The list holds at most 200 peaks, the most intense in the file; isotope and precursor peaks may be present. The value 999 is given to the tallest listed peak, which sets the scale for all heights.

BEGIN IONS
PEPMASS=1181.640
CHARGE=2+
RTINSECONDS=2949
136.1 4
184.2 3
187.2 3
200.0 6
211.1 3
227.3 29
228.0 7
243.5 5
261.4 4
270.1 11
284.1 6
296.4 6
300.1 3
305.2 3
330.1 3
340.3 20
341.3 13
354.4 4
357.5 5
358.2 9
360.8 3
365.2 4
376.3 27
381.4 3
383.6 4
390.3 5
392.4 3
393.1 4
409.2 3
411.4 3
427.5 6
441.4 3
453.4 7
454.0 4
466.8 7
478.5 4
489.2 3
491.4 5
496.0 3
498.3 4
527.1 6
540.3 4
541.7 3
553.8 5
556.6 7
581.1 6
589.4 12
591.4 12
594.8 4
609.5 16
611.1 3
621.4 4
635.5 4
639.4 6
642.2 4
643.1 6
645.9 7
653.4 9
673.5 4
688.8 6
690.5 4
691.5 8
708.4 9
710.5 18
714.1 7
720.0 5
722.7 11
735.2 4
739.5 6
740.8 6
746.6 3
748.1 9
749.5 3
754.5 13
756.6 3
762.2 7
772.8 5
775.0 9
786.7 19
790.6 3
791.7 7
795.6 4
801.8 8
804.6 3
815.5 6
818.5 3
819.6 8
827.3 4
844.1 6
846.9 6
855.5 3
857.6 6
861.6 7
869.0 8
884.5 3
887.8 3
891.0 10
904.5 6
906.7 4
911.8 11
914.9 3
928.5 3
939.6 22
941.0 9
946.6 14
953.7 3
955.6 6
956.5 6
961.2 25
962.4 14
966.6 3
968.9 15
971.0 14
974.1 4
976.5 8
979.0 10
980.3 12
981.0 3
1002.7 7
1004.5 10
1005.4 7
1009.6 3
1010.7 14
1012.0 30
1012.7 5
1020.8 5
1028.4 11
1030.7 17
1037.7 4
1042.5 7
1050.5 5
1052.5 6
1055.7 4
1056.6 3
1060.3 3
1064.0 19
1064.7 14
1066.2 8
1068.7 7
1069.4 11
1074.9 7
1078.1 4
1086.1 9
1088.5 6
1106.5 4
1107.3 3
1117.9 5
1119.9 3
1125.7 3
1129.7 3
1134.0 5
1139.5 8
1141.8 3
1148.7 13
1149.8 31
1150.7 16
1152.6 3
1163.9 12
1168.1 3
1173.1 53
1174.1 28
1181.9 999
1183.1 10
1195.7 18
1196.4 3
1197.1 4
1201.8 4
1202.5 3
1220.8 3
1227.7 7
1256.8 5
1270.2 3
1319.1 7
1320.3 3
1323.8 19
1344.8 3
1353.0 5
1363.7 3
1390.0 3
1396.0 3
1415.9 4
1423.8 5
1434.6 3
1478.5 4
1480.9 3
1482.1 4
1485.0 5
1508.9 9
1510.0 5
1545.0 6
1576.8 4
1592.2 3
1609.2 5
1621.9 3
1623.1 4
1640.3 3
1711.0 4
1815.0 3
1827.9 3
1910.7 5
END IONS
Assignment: IIIISSINGQKGQAGQTNYSAAK
Posterior probability: 0.99
Alternatives: none in contention
Modifications: none | Molecular formula: C102H172N30O34 | Theoretical neutral mass: 2361.2652 Da | Intensity explained: 12% | Cleavages seen: 13 of 22 | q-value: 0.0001 | Measured neutral mass: 2361.265 Da | Residues the ladder does not order: S5-N8, G12-Q13, N18-Y19, S20-K23
Peak assignments: [(136.1, "immonium Y"), (227.3, "b2"), (340.3, "b3"), (376.3, "y4"), (453.4, "b4"), (609.5, "b6-H2O"), (653.4, "y6"), (754.5, "y7"), (911.8, "b9"), (939.6, "y9"), (955.6, "y19^2"), (1010.7, "y10"), (1012.0, "y20^2"), (1068.7, "y21^2"), (1149.8, "b11-H2O"), (1195.7, "y12"), (1323.8, "y13"), (1480.9, "b15"), (1508.9, "y15"), (1510.0, "y15 iso1")]

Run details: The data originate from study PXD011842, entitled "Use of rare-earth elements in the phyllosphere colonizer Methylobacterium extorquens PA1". Taxonomy: Methylorubrum extorquens PA1. The digesting enzyme was trypsin. Spectra were recorded on Orbitrap Fusion using HCD fragmentation. Fragment m/z values are accurate only to about 0.5.